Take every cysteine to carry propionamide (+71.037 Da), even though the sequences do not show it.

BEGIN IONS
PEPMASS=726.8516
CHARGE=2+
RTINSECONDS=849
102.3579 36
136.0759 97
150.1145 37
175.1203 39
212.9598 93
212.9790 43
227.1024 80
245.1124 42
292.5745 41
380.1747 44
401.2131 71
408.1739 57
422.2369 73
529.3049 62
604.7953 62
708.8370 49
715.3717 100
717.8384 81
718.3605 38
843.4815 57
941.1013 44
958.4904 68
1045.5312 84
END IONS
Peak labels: y1 +R = 175.1203; y3 +PE = 401.2131; y4 +K = 529.3049; y6 +GE = 715.3717; y7 +K = 843.4815; y7++ = 422.2369; y8 +D = 958.4904; y9 +S = 1045.5312; y10++ +Y = 604.7953; b2 +[Acetyl]-TT = 245.1124; b3 +Y = 408.1739; b2-H2O = 227.1024; a3 = 380.1747; p-H2O++ = 717.8384; Y immonium = 136.0759
Plausible peptides:
  [Acetyl]-TTYSDKGEKPER (99%)
Theoretical neutral mass: 1451.6892 Da | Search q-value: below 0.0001 | From protein: 4-hydroxyphenylpyruvate dioxygenase (HPD, Q5EA20) | Location: 2-13 | Organism: Bos taurus | Measured neutral mass: 1451.689 Da

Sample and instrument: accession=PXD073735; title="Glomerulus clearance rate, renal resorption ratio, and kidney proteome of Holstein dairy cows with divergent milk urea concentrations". Taxonomy: Bos taurus. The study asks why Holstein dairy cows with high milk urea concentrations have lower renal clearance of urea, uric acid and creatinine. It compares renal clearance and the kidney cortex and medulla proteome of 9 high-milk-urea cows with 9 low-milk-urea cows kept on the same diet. Conditions of this sample: strain: German Holstein; material: kidney cortex and medulla; medium: total mixed ration, 15% crude protein. Digestion protease: trypsin. The data come from Q Exactive HF.